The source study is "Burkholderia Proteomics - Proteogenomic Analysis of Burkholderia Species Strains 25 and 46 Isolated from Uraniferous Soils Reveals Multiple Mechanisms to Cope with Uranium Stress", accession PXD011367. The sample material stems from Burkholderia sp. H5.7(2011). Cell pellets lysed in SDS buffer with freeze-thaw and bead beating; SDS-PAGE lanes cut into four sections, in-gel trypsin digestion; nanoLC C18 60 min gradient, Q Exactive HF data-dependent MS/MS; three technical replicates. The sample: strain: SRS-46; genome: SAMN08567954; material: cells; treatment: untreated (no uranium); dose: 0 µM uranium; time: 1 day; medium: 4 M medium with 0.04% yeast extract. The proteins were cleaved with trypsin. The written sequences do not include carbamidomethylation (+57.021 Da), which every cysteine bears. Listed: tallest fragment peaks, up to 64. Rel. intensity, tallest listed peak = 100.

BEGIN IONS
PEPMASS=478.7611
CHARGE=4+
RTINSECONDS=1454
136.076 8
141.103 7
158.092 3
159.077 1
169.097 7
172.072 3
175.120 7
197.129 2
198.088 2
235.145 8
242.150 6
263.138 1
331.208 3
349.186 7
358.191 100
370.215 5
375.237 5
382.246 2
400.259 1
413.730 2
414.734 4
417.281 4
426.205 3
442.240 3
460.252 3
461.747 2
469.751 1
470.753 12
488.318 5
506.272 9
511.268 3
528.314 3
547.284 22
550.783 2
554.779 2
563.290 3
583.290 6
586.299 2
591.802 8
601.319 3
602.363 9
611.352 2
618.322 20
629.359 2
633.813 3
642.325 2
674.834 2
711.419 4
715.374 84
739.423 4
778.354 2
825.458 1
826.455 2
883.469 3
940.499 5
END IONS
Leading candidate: no confident match
Precursor neutral mass: 1911.015 Da